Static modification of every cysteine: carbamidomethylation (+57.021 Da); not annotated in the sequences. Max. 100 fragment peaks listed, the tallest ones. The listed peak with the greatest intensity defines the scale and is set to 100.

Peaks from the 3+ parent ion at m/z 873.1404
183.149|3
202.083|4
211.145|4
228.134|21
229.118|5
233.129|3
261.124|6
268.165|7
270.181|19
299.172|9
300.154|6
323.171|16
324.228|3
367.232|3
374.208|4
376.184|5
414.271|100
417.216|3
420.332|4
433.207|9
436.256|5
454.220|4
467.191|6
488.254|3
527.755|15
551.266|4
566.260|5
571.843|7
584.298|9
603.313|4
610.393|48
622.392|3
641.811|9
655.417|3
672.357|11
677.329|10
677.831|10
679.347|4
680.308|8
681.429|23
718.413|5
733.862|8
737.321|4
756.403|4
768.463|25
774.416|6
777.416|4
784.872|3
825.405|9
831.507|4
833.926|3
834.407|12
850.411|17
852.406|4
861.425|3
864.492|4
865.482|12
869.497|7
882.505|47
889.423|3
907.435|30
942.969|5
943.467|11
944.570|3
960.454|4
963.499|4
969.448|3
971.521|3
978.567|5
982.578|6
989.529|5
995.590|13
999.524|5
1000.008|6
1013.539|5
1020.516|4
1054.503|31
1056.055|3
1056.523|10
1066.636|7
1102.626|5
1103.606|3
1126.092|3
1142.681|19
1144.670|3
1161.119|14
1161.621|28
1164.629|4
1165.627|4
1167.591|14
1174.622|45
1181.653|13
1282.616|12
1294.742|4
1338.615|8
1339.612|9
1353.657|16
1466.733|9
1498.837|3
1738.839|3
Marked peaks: 228.13 [int GLG], 268.17 [int APV], 270.18 [b2+], 299.17 [int ALN], 300.15 [int EGL], 323.17 [int PPQ], 367.23 [b3+], 376.18 [int FLD], 414.27 [y4+], 433.21 [int GFLD], 436.26 [int IPPQ], 551.27 [int PPQPM], 610.39 [y6+], 680.31 [int PPQPME], 681.43 [y7+], 768.46 [y8+], 864.49 [y9-H2O+], 865.48 [y9-NH3+], 882.51 [y9+], 978.57 [y10-NH3+], 995.59 [y10+], 1013.54 [y20++], 1066.64 [y11+], 1126.09 [y22++], 1164.63 [y12-NH3+], 1165.63 [y12-NH3+ 13C], 1174.62 [y23++], 1181.65 [y12+], 1294.74 [y13+], 1498.84 [y15+]
Peptide call: [+43.0058]-IIPPQPMEGLGFLDALNSAPVPGIK, probability 0.99
Modified residues: carbamylation on the N-terminus; Molecular formula: C120H193N29O34S; Mass error: +0.3 ppm; Matched intensity: 48%; Cleavages seen: 13 of 24; Protein match: Serine/threonine-protein phosphatase 1 regulatory subunit 10 (PPP1R10, Q96QC0); Taxon: Homo sapiens; Neutral mass: 2616.399 Da; Order taken from the database: I1-I2, P4-Q5, P6-L10, G11-F12, P20-V21, P22-K25

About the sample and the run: This one is from Homo sapiens. Recorded for this sample: strain: U2OS; treatment: hydroxyurea; time: 24 h; extract: His10-SUMO-2 conjugate purification (denaturing). Peptides were generated by digestion with trypsin. Fragmented using HCD.